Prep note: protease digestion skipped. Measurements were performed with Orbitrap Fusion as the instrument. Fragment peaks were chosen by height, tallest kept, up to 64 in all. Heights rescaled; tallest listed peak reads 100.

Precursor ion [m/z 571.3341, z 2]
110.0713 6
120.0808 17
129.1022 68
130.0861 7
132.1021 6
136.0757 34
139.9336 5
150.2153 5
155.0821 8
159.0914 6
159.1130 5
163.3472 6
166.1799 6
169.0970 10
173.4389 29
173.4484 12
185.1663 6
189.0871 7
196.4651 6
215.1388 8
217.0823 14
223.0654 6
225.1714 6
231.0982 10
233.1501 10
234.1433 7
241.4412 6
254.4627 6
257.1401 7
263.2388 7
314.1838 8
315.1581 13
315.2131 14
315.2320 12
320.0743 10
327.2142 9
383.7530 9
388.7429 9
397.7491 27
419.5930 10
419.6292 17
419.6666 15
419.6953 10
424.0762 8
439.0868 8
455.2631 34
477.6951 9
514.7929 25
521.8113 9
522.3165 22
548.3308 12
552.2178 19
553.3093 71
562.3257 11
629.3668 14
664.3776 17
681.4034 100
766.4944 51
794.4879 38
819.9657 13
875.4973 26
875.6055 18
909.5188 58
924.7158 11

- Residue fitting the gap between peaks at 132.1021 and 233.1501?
  The two peaks differ by 101.0480; this matches threonine (T), residue mass 101.0477.

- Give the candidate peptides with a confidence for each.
  RIGPEKIDTL
Conf.: firm, 99%
Other possibilities: none

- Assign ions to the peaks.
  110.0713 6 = ?
120.0808 17 = ?
129.1022 68 = ?
130.0861 7 = ?
132.1021 6 = y1+
136.0757 34 = ?
139.9336 5 = ?
150.2153 5 = ?
155.0821 8 = ?
159.0914 6 = ?
159.1130 5 = ?
163.3472 6 = ?
166.1799 6 = ?
169.0970 10 = ?
173.4389 29 = ?
173.4484 12 = ?
185.1663 6 = ?
189.0871 7 = ?
196.4651 6 = ?
215.1388 8 = y2-H2O+
217.0823 14 = ?
223.0654 6 = ?
225.1714 6 = ?
231.0982 10 = ?
233.1501 10 = y2+
234.1433 7 = ?
241.4412 6 = ?
254.4627 6 = ?
257.1401 7 = ?
263.2388 7 = ?
314.1838 8 = ?
315.1581 13 = ?
315.2131 14 = ?
315.2320 12 = ?
320.0743 10 = ?
327.2142 9 = b3+
383.7530 9 = ?
388.7429 9 = b7-H2O++
397.7491 27 = b7++
419.5930 10 = ?
419.6292 17 = ?
419.6666 15 = ?
419.6953 10 = ?
424.0762 8 = ?
439.0868 8 = ?
455.2631 34 = b8++
477.6951 9 = ?
514.7929 25 = ?
521.8113 9 = ?
522.3165 22 = ?
548.3308 12 = ?
552.2178 19 = ?
553.3093 71 = b5+
562.3257 11 = precursor-H2O++
629.3668 14 = ?
664.3776 17 = b6-NH3+
681.4034 100 = b6+
766.4944 51 = a7+
794.4879 38 = b7+
819.9657 13 = ?
875.4973 26 = ?
875.6055 18 = ?
909.5188 58 = b8+
924.7158 11 = ?

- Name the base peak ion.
  The signal at m/z 681.4034 is annotated b6+: the first 6 residues (RIGPEK), charge 1+.

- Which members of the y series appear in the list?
  y1 and y2.

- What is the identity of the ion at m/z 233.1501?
  Peak m/z 233.1501 -> y2+: the last 2 residues (TL), charge 1+.

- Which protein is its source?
  Galectin-8 (LGALS8, O00214), residues 129 to 138.